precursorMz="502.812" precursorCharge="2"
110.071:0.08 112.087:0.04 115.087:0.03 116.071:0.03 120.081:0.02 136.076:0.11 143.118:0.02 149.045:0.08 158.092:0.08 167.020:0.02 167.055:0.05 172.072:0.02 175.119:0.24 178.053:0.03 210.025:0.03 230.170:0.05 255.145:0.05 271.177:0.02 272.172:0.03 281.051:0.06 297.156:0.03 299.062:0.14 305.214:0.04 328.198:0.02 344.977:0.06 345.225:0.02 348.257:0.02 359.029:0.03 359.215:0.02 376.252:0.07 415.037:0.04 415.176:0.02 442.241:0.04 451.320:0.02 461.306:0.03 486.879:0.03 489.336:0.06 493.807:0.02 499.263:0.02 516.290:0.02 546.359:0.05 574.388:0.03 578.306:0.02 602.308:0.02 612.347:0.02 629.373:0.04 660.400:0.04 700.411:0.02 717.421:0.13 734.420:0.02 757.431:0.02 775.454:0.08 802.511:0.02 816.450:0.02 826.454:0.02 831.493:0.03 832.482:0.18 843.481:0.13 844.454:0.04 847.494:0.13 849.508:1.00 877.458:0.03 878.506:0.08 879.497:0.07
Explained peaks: {"112.087": "imm R-NH3", "158.092": "y1-NH3", "175.119": "y1", "271.177": "y2-NH3", "305.214": "tag ion", "328.198": "y3-NH3", "345.225": "y3", "348.257": "a1", "376.252": "b1", "442.241": "y4-NH3", "489.336": "b2", "493.807": "p-H2O^2", "499.263": "y5-NH3", "516.290": "y5", "546.359": "b3", "612.347": "y6-NH3", "629.373": "y6", "660.400": "b4", "717.421": "b5"}
ID: (tmtpro)-ALGNGLR, confident, 99%
Modified residues: a TMTpro tag on the N-terminus
Explained intensity: 24%
Bond coverage: 6 of 6
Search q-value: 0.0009
Stretches of unproven order: none

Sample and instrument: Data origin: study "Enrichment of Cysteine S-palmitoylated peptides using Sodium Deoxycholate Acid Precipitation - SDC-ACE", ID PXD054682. The study covers Acyrthosiphon pisum and Mus musculus. Conditions of this sample: material: tissue membrane protein fraction (pooled TMT mix of six tissues); tmt channels: kidney, heart, brain, liver, brown adipose tissue, white adipose tissue (2 replicates each), tissue mixture; extract: SDC-ACE enriched de-palmitoylated peptides; method: TMTpro labelling, high pH RP fractionation, Orbitrap Exploris 480, HCD; fraction: high pH fraction 04. Proteins were digested with trypsin. Ions fragmented via HCD.